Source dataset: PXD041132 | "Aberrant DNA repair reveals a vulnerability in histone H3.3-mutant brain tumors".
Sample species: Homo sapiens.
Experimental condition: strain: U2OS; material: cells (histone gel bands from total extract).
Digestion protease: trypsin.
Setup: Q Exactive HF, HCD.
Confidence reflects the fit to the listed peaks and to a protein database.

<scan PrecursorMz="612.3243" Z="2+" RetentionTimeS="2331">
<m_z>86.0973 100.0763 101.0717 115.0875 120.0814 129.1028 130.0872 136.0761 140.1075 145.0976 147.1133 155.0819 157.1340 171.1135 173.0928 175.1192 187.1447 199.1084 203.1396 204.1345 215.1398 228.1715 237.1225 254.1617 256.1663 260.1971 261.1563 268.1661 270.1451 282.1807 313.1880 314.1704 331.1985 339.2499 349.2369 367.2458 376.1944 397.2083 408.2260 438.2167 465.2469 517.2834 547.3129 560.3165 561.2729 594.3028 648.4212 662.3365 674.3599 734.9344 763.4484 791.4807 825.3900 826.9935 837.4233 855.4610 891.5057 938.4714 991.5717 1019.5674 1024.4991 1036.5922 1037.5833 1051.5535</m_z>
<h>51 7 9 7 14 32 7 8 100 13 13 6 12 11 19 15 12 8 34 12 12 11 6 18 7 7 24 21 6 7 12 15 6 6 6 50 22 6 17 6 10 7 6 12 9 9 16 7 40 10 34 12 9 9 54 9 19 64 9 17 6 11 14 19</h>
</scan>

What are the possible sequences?
ATLTYNK(prop)GGSR
Confidence: 0.90

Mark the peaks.
86.10 -> immonium L/I; 136.08 -> immonium Y; 145.10 -> a2+; 155.08 -> b2-H2O+; 173.09 -> b2+; 175.12 -> y1+; 268.17 -> b3-H2O+; 376.19 -> y4+; 560.32 -> y5+; 674.36 -> y6+; 837.42 -> y7+; 938.47 -> y8+; 1051.55 -> y9+

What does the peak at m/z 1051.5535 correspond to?
It is y9+ at m/z 1051.5535: the last 9 residues (LTYNKGGSR), charge 1+.

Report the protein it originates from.
UAP56-interacting factor (FYTTD1, Q96QD9), residues 303 to 313.

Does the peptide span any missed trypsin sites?
None present.